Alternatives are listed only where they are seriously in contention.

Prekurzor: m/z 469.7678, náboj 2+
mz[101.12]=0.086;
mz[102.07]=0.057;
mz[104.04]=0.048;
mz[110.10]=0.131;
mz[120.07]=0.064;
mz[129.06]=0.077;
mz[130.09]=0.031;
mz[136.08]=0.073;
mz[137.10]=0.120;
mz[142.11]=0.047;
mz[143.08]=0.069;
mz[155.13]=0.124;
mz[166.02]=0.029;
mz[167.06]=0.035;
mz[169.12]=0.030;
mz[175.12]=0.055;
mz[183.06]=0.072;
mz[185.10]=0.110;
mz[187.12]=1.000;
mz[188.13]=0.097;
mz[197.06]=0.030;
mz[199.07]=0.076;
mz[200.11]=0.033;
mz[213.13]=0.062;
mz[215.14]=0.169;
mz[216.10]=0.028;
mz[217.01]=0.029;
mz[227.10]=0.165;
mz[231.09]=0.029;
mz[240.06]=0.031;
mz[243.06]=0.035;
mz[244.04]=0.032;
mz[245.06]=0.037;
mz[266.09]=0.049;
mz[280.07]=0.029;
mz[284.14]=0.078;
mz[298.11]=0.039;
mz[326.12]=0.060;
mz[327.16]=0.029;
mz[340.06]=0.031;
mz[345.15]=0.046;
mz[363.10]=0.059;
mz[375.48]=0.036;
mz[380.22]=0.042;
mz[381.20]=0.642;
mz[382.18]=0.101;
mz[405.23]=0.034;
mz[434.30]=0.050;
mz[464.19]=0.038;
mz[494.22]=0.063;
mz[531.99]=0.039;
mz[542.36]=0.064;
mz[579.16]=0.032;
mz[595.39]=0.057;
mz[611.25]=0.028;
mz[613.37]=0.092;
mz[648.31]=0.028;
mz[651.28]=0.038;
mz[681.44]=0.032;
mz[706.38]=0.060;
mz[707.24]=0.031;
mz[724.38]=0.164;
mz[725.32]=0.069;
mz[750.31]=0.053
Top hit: TLETLPEK(+8), probability 99%
Mods: a heavy SILAC label on K8; Elemental formula: C35[13C]6H71N7[15N]2O15; Error: -0.1 ppm; Cleavages seen: 6 of 7; Precursor neutral mass: 937.521 Da
Interpreted peaks:
mz,ion
187.12,a2
381.20,y3
215.14,b2
724.38,y6
155.13,y1
137.10,y1-H2O
382.18,y3 M+1
284.14,y2
725.32,y6 M+1
494.22,y4
326.12,b3-H2O
706.38,y6-H2O
595.39,y5
266.09,y2-H2O
707.24,y6-H2O M+1
197.06,b2-H2O

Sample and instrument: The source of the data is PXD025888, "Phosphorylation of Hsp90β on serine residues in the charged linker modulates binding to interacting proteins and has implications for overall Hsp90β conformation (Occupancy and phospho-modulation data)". The sample originates from Homo sapiens. Instrument: Orbitrap Fusion. MS2 resolution: low (0.5 m/z tolerance).